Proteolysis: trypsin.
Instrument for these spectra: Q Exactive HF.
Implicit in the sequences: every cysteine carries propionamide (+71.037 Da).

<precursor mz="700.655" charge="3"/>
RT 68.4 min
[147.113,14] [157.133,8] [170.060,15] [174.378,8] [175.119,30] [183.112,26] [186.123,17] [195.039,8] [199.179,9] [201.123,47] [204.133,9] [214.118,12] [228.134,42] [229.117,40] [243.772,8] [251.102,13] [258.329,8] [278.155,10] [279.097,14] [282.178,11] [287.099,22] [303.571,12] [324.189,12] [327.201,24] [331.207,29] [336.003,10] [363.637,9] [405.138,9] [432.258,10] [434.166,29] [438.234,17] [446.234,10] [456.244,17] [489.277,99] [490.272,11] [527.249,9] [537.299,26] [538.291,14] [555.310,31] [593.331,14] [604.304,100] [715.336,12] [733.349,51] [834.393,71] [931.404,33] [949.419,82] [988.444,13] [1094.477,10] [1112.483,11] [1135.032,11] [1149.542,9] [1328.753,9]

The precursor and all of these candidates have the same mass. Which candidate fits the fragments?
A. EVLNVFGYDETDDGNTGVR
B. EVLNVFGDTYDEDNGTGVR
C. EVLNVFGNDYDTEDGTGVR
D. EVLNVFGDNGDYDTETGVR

(C)
Matched b and y fragment ions: 6 for A, 7 for B, 12 for C and 7 for D.

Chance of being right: 99%
Fragment assignments: y6 604.30, y5 489.28, y9 949.42, y8 834.39, y7 733.35, a2 201.12, int(LN) 228.13, b2 229.12, y9-H2O 931.40, b5 555.31, y1 175.12, y3 331.21, int(FGND) 434.17, b5-H2O 537.30, int(VLN) 327.20, int(GND) 287.10, b4 456.24, int(NV-CO) 186.12, b4-H2O 438.23, int(DY) 279.10, b5-NH3 538.29, int(DY-CO) 251.10, int(NV) 214.12, b3-H2O 324.19, y7-H2O 715.34, y10 1112.48, y10-H2O 1094.48, y4 432.26